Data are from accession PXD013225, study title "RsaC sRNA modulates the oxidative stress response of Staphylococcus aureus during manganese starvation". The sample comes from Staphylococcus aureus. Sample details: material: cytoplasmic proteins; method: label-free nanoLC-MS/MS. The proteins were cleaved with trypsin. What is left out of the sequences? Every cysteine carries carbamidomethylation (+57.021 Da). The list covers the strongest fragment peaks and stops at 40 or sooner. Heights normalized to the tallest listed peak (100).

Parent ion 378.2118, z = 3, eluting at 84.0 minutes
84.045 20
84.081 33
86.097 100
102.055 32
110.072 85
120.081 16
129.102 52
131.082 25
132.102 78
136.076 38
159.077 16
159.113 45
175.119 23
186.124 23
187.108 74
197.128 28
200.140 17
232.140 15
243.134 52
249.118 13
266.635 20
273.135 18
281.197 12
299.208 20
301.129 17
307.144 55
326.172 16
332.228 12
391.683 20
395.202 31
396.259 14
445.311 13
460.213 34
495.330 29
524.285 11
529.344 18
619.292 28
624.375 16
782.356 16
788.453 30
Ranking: {"ASSVDDLLKGK": 0.99}
Molecular formula: C48H85N13O18
Error: +0.0 ppm
Matched intensity: 35%
Bonds covered: 5 of 10
Measured neutral mass: 1131.614 Da
Labelled peaks: Imm-K-NH3 at 84.081, Imm-L/I at 86.097, y1-H2O+ at 129.102, a2+ at 131.082, b2+ at 159.077, y2-H2O+ at 186.124, y2-NH3+ at 187.108, int. LKG at 299.208, y3+ at 332.228, y4+ at 445.311, b5+ at 460.213, y7+ at 788.453